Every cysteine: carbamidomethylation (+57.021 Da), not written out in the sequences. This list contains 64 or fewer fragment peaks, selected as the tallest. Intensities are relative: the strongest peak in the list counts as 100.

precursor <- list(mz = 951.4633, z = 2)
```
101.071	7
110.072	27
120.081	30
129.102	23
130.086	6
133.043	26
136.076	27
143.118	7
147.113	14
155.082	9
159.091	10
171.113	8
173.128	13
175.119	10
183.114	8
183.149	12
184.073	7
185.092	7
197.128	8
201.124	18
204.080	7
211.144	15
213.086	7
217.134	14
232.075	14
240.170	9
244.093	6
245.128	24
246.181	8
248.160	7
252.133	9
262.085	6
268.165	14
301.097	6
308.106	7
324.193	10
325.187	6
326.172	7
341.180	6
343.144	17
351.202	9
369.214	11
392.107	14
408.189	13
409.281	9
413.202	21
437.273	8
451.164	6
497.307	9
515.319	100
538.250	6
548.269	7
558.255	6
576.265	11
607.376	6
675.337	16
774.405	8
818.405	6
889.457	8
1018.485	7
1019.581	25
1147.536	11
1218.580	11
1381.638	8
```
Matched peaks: 120.08 (imm. F), 136.08 (imm. Y), 183.15 (a2), 211.14 (b2), 818.41 (y7), 889.46 (y8), 1018.49 (y9), 1147.54 (y10), 1218.58 (y11), 1381.64 (y12)
Best match: IPFYYAEEATNSIRPM
Match probability: 0.90
Modified residues: none; Chemical formula: C87H128N20O26S; Calculated monoisotopic mass: 1900.9029 Da; Error: +4.8 ppm; From protein: Bifunctional D12/D15 fatty acid desaturase (NCU09497, Q7S008); Protein positions: 368-383; Protein's organism: Neurospora crassa; Cleavage: one end was not made by the enzyme; Residues the ladder does not order: I1-P2, F3-Y4, T10-M16

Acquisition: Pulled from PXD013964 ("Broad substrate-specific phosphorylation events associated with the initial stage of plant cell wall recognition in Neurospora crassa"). Source organism: Neurospora crassa. Conditions of this sample: strain: FGSC 2489; genotype: wild type; medium: Vogel's salts, pre-grown on 2% sucrose; treatment: glucomannodextrins; dose: 2 mM; time: 2 minute. The protease used was trypsin. MS instrument: Q Exactive.